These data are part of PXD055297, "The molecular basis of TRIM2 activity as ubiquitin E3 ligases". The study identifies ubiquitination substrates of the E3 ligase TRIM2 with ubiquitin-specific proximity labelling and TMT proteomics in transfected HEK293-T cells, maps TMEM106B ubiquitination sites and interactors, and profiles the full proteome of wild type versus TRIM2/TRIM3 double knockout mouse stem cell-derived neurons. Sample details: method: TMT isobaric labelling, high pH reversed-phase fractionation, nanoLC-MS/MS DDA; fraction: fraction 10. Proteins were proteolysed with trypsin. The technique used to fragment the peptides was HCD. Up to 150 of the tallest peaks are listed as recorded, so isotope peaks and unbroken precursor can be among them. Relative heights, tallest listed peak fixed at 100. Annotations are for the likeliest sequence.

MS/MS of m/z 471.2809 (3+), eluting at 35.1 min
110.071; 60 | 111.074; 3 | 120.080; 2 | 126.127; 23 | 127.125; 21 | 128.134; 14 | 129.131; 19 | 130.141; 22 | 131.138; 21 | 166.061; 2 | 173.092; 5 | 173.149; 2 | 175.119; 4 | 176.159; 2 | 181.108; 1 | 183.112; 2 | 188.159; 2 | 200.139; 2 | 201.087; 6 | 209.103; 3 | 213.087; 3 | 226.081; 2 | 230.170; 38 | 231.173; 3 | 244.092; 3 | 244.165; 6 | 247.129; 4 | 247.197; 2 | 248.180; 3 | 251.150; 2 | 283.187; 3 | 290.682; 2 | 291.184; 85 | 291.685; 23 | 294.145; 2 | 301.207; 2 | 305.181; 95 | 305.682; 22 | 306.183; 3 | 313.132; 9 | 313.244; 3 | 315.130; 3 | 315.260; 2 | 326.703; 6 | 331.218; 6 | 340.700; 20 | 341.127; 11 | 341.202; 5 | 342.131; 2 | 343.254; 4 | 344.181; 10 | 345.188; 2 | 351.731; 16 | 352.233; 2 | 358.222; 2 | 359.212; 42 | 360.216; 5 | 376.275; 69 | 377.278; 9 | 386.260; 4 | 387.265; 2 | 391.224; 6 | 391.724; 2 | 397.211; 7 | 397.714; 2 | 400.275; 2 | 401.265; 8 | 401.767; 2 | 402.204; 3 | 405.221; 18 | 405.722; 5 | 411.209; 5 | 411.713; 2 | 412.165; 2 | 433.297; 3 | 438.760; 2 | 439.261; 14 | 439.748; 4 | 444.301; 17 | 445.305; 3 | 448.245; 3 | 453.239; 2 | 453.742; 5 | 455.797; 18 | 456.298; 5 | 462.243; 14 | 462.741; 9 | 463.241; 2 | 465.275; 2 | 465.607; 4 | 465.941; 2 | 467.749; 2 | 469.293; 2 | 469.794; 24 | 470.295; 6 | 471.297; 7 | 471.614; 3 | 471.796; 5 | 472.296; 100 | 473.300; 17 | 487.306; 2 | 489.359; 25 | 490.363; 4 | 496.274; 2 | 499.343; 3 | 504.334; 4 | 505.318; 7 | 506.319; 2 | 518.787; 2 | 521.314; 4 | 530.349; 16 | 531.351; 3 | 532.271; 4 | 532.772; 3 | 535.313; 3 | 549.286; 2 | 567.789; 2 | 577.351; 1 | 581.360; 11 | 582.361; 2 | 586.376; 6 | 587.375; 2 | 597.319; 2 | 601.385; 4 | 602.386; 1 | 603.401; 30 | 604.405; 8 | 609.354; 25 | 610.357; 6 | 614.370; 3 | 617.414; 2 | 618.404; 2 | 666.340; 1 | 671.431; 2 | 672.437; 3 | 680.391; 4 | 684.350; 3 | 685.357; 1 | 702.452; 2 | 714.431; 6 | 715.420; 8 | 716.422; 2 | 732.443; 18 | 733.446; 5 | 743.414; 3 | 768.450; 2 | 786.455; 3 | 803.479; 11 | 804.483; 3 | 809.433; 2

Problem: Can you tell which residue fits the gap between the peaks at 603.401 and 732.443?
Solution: Observed 129.042, residue mass 129.043, matched to glutamate (E).

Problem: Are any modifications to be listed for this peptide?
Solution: Yes, it bears a TMT 6/10/11-plex tag on the N-terminus and a TMT 6/10/11-plex tag on K8.

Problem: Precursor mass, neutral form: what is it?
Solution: 1410.821 Da, which is the difference m/z − 1.00728 multiplied by 3.

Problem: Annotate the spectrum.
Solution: 376.275 y_1+ +K[+229.1629], 489.359 y_2+ +L, 603.401 y_3+ +N, 732.443 y_4+ +E, 803.479 y_5+ +A, 359.212 b_1+ +[+229.1629]-E, 609.354 b_3+ +LH, 305.181 b_3++, 680.391 b_4+ +A, 340.700 b_4++, 809.433 b_5+ +E, 405.221 b_5++, 462.243 b_6++ +N, 518.787 b_7++ +L, 586.376 y_3-NH3+, 714.431 y_4-H2O+, 715.420 y_4-NH3+, 786.455 y_5-NH3+, 453.239 b_6-H2O++, 331.218 a_1+, 444.301 a_2+, 581.360 a_3+, 465.275 precursor-H2O+++, 465.607 precursor-NH3+++, 173.092 int AE-CO, 181.108 int HA-CO, 201.087 int AE, 209.103 int HA, 226.081 int EN-H2O, 244.092 int EN, 251.150 int LH, 315.130 int AEN, 110.071 H immonium, 230.170 whole tag, 126.127 reporter, 127.125 reporter, 128.134 reporter, 129.131 reporter, 130.141 reporter, 131.138 reporter, 111.074 H immonium 13C, 231.173 whole tag 13C, 305.682 b_3++ 13C, 306.183 b_3++ 13C2, 341.202 b_4++ 13C, 360.216 b_1+ 13C, 377.278 y_1+ 13C, 405.722 b_5++ 13C, 445.305 a_2+ 13C, 462.741 b_6++ 13C, 463.241 b_6++ 13C2, 465.941 precursor-NH3+++ 13C, 490.363 y_2+ 13C, 582.361 a_3+ 13C, 587.375 y_3-NH3+ 13C, 604.405 y_3+ 13C, 610.357 b_3+ 13C, 716.422 y_4-NH3+ 13C, 733.446 y_4+ 13C, 804.483 y_5+ 13C

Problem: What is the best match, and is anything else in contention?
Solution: [+229.1629]-ELHAENLK[+229.1629] (99%)

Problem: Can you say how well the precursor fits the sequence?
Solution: Error -2.0 ppm vs. calculated m/z 471.2818.

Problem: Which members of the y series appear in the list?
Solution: y1, y2, y3, y4 and y5.

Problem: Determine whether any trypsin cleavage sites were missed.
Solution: Missed sites: 0.

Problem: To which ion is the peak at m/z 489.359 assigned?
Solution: The ion observed at m/z 489.359 is y_2+. It represents the last 2 residues (LK), charge 1+.